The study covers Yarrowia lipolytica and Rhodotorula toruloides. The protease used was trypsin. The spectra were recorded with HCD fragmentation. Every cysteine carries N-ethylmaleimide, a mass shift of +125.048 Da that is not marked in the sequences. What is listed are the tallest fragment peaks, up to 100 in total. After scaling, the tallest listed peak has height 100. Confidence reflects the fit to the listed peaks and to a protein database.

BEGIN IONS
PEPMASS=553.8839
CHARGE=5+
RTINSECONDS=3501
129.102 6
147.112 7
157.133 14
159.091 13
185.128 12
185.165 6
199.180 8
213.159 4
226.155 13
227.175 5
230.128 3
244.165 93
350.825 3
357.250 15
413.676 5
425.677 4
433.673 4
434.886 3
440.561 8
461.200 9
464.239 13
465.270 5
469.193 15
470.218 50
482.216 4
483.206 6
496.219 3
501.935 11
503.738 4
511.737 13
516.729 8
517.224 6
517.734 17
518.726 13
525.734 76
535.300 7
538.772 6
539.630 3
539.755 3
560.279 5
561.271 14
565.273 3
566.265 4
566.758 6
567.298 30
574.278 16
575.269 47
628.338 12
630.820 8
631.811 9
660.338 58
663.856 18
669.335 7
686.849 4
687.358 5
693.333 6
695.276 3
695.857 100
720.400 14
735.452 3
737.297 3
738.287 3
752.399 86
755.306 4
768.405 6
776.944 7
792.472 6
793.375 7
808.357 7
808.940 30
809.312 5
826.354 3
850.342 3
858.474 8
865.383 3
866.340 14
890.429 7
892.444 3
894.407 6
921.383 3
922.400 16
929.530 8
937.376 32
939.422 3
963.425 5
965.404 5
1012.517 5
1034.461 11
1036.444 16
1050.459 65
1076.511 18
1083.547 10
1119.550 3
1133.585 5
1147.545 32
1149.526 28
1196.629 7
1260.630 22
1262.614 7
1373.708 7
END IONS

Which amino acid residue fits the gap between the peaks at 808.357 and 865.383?
Gap 57.026: glycine (G), residue mass 57.021.

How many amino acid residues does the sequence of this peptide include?
Residue count: 27.

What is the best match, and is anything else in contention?
IAENHGADGGQVLIAWGM[+15.9949]HGGHAIIPK (99%)

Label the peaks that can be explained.
695.857: y13^2, 244.165: y2, 752.399: y14^2, 525.734: b11^2, 1050.459: b11, 660.338: y12^2, 575.269: b12^2, 567.298: y11^2, 808.940: y15^2, 1149.526: b12, 663.856: y13-CH4SO^2, 922.400: b10, 357.250: y3, 157.133: a2, 720.400: y14-CH4SO^2, 226.155: y2-H2O, 159.091: imm W, 464.239: y13^3, 628.338: y12-CH4SO^2, 185.128: b2, 501.935: y14^3, 631.811: b13^2, 199.180: int(LI-CO), 440.561: y12^3, 516.729: b11-H2O^2, 929.530: y9, 858.474: y16^2, 147.112: y1, 776.944: y15-CH4SO^2, 808.357: b8, 535.300: y11-CH4SO^2, 1262.614: b13, 792.472: y8, 185.165: int(VL-CO), 129.102: y1-H2O, 566.758: b12-NH3^2, 693.333: b7, 894.407: a10, 517.224: b11-NH3^2, 227.175: int(LI), 465.270: y9^2, 1133.585: y11, 566.265: b12-H2O^2, 213.159: int(VL), 539.630: y15^3, 865.383: b9, 565.273: b5, 735.452: y7

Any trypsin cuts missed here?
No site was missed.

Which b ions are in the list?
b2, b5, b7, b8, b9, b10, b11, b12 and b13.

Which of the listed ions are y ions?
y1, y2, y3, y7, y8, y9, y11, y12, y13, y14, y15 and y16.

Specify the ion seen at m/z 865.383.
The peak at m/z 865.383 is the ion b9, which here means the first 9 residues (IAENHGADG), charge 1+.